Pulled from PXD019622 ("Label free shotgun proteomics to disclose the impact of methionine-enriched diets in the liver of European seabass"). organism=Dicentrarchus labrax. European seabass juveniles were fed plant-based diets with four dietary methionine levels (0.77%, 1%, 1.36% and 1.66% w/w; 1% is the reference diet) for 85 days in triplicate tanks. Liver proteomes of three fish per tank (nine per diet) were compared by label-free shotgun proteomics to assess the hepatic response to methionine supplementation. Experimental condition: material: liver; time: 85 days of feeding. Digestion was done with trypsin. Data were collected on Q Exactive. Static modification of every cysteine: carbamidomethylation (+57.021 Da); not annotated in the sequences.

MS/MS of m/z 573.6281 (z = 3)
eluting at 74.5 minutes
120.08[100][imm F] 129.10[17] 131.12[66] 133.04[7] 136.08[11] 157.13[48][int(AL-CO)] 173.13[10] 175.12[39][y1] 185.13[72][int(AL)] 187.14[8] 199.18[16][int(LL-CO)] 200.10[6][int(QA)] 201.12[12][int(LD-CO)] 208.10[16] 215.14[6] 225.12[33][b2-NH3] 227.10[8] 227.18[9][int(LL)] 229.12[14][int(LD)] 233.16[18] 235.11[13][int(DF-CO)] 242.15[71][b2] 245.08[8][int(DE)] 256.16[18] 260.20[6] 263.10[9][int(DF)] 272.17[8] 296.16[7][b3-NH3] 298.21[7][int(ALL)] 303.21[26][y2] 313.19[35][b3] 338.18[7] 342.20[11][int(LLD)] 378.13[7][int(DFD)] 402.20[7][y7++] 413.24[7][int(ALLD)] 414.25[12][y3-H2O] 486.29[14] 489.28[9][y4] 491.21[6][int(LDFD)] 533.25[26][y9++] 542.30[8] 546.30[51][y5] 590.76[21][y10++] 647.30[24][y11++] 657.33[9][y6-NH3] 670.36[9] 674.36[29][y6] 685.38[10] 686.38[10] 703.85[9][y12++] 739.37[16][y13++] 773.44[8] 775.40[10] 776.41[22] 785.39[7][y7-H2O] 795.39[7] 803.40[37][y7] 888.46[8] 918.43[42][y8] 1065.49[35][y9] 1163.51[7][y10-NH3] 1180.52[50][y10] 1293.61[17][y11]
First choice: LQALLDFDEQGGEKR (0.99)
Modifications: none | Monoisotopic mass: 1717.8635 Da | Precursor mass error: -0.6 ppm | Explained intensity: 76% | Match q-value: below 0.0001 | Protein match: Major vault protein (mvp, A0A8C4DMN4) | Taxon: Dicentrarchus labrax | Measured neutral mass: 1717.862 Da | Residues whose order the peaks leave open: L1-Q2, G12-E13